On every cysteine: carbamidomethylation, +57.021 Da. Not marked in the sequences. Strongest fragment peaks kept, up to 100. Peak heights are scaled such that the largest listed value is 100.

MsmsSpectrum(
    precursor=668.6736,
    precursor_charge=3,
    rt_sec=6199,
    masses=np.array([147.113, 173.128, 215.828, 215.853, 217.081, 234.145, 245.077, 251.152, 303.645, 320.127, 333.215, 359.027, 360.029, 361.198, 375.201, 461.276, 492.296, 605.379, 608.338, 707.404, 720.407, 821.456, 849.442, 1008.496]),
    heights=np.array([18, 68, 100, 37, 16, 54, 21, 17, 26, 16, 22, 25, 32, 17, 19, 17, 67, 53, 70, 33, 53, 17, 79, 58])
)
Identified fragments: 147.11 y1 +K; 234.15 y2 +S; 333.22 y3 +V; 461.28 y4 +Q; 608.34 y5 +F; 707.40 y6 +V; 1008.50 y9 +GDE; 251.15 b2 +HI; 492.30 b4 +QL; 605.38 b5 +L; 720.41 b6 +D; 849.44 b7 +E; 361.20 b3-H2O; 821.46 a7; 217.08 internal DE-CO; 245.08 internal DE; 320.13 internal FGD; 375.20 internal VFQ
First choice: HIQLLDEFGDEVFQVSK
Confidence in the match: 0.99
Could also be: n/a
Mods: none | Molecular formula: C91H138N22O29 | Intensity explained: 69% | From protein: DNA repair protein RecN (recN, A0AAX1K0N0) | Position in protein: 142-158 | Organism: Streptococcus mutans | Precursor neutral mass: 2002.999 Da

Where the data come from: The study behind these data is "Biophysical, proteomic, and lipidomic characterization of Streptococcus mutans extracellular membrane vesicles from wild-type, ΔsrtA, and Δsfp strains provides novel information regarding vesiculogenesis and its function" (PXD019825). The sample was prepared from Streptococcus mutans serotype C. The sample: material: cytoplasmic membrane; medium: Terleckyj defined medium; genotype: sfp deletion. The digest was prepared with trypsin. What were the spectra measured on? Q Exactive HF.